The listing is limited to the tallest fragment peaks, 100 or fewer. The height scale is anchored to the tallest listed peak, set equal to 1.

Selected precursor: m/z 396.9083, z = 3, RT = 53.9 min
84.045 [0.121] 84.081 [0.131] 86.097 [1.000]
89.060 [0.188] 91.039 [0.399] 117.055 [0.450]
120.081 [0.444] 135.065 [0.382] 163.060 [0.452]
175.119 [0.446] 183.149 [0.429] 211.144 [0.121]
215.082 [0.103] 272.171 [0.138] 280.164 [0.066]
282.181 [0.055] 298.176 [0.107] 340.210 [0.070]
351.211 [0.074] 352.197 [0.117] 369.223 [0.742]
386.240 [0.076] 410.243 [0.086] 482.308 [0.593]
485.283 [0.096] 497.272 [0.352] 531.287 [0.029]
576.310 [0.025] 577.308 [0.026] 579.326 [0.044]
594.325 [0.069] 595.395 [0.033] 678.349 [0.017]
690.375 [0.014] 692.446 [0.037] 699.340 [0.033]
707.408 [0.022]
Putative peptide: SPLAQPILPPR
Certainty: 0.99
Mass error: +0.4 ppm
Cleavages seen: 7 of 10
Source protein: Proline/serine-rich coiled-coil protein 1 (Psrc1, Q9D0P7)
Protein's organism: Mus musculus
Stretches of unproven order: S1-L3, A4-Q5
Fragment ions: 84.045 = imm. Q-17, 86.097 = imm. L/I, 175.119 = y1, 183.149 = internal PL-28, 211.144 = internal PL, 272.171 = y2, 280.164 = b3-18, 282.181 = internal PLA, 298.176 = b3, 351.211 = y3-18, 352.197 = y3-17, 369.223 = y3, 410.243 = internal PLAQ, 482.308 = y4, 497.272 = b5, 576.310 = b6-18, 594.325 = b6, 595.395 = y5, 690.375 = b7-17, 692.446 = y6, 707.408 = b7

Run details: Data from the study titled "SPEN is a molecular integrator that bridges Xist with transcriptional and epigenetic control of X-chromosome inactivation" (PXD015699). Sample organism: Mus musculus. Experimental condition: material: nuclear extract; extract: GFP-trap immunoprecipitate. Protease for the digest: trypsin. The instrument was Q Exactive HF-X, and the fragmentation method was HCD.